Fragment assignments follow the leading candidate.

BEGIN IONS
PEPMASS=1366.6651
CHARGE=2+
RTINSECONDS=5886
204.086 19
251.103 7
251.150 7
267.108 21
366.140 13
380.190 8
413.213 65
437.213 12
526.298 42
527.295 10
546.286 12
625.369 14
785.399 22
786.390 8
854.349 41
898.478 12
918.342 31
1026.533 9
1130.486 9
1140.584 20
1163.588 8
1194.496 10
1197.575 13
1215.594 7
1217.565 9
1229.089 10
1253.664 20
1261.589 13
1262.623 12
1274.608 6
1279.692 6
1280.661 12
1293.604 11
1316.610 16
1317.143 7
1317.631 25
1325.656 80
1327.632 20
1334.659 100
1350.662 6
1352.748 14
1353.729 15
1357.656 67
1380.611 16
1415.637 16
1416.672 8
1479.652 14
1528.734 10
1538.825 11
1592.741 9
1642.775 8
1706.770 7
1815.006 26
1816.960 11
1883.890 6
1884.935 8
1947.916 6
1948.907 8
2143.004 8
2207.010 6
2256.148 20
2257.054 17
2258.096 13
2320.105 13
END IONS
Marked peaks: LH internal at 251.150, HE internal at 267.108, LHE internal at 380.190, y3 at 413.213, y4 at 526.298, y5 at 625.369, y6 at 785.399, b7-CH4SO at 854.349, y7 at 898.478, b7 at 918.342, y8 at 1026.533, b9-CH4SO at 1130.486, y9 at 1140.584, b9 at 1194.496, b20²⁺ at 1229.089, y10 at 1253.664, b21²⁺ at 1293.604, precursor-CH4SO²⁺ at 1334.659, y11 at 1352.748, precursor-H2O²⁺ at 1357.656, b11 at 1380.611, b12 at 1479.652, b13-CH4SO at 1528.734, y13 at 1538.825, b13 at 1592.741, b14-CH4SO at 1642.775, b14 at 1706.770, y15 at 1815.006, b16 at 1947.916, b16 13C at 1948.907, b18 at 2207.010, b19 at 2320.105
Possible peptides:
1) [Acetyl]-RM[Oxidation]PC[Carbamidomethyl]AEDYLSVVLNQLC[Carbamidomethyl]VLHEK	more likely than not
Observed mass: 2731.316 Da

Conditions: Sample origin: Homo sapiens. Sample conditions: material: wound fluid; clinical group: fingertip amputation wound; treatment: silicone finger cap. Protease for the digest: trypsin. Spectra from Q Exactive HF.